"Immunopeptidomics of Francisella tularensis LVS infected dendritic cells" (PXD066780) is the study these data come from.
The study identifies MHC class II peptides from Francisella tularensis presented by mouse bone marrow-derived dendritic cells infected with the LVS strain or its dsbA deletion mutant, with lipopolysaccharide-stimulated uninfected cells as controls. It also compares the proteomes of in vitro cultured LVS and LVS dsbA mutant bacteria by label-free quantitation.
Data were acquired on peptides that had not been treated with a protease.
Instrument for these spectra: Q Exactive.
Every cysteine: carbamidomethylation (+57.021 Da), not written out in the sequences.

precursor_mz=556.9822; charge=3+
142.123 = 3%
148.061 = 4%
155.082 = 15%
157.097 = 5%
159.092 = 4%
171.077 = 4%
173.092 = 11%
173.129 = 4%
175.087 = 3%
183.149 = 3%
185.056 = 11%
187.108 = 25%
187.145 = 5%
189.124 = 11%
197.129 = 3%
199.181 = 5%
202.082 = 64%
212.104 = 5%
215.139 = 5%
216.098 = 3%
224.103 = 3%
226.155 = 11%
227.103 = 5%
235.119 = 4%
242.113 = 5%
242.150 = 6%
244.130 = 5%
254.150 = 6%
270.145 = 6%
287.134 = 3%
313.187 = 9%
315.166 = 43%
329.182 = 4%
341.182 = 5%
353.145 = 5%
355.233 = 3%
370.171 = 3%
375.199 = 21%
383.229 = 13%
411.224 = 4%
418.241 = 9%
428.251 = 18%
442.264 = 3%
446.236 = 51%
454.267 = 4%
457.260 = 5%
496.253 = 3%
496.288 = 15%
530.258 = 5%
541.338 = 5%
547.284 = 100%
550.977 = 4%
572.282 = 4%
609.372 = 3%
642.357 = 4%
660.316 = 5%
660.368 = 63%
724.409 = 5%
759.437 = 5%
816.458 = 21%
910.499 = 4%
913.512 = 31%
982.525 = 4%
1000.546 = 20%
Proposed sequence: SNLLLQSPGVLTAARE
Confidence: 99%
Next best: nothing close
Mods: none; Elemental formula: C72H125N21O24; Precursor error: +2.5 ppm; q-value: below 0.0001; Protein match: Protein EVI2A (Evi2a, P20934); Protein positions: 197-212; Protein's organism: Mus musculus; Precursor neutral mass: 1667.925 Da; Order not shown by the fragments: S1-N2, A14-R15
Ions assigned: y1 at 148.061 | y3 at 375.199 | y4 at 446.236 | y5 at 547.284 | y6 at 660.368 | y7 at 759.437 | y8 at 816.458 | y9 at 913.512 | y9^2+ at 457.260 | y10 at 1000.546 | b2 at 202.082 | b3 at 315.166 | b4 at 428.251 | b5 at 541.338 | b9 at 910.499 | y2-NH3 at 287.134 | y5-NH3 at 530.258 | y6-H2O at 642.357 | y10-H2O at 982.525 | b2-NH3 at 185.056 | b4-NH3 at 411.224 | parent-H2O^3+ at 550.977 | internal PG at 155.082 | internal GV at 157.097 | internal TA at 173.092 | internal LT-CO at 187.145 | internal LT-H2O at 197.129 | internal LT at 215.139 | internal QS at 216.098 | internal SPG-H2O at 224.103 | internal SPG at 242.113 | internal LQ at 242.150 | internal TAA at 244.130 | internal PGV at 254.150 | internal LQS at 329.182 | internal SPGV at 341.182 | internal LLQ at 355.233 | internal QSPG at 370.171 | internal LLQS at 442.264